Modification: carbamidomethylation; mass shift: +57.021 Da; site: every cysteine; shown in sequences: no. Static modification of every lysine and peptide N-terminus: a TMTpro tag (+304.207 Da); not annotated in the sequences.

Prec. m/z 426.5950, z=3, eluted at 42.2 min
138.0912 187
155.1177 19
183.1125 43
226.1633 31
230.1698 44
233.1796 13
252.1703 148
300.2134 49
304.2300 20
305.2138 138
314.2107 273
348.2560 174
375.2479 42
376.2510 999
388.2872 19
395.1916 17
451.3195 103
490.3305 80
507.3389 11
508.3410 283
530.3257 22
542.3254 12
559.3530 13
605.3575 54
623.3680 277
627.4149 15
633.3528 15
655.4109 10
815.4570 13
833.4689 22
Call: APS(-18.01)IDGK
Posterior probability: 85%
PTMs: dehydration on S3
Chemical formula: C45[13C]14H98N10[15N]4O16
Calculated mass: 1276.7636 Da
Matched intensity: 72%
Assigned peaks: 451.3195 y(1); 226.1633 y(1)++; 508.3410 y(2); 623.3680 y(3); 376.2510 b(1); 542.3254 b(3); 655.4109 b(4); 490.3305 y(2)-H2O; 605.3575 y(3)-H2O; 348.2560 a(1); 627.4149 a(4); 155.1177 S(-18.01)I-CO internal; 183.1125 S(-18.01)I internal; 395.1916 PS(-18.01)ID internal; 305.2138 tag ion

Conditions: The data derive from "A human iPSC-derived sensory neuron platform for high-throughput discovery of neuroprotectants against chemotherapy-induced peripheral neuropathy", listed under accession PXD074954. Source organism: Homo sapiens. Experimental condition: run type: fraction series; extract: Fe-NTA phosphopeptide enrichment; fraction: 18. Digestion protease: trypsin. Tandem mass spectra were obtained on Orbitrap Ascend by means of HCD fragmentation.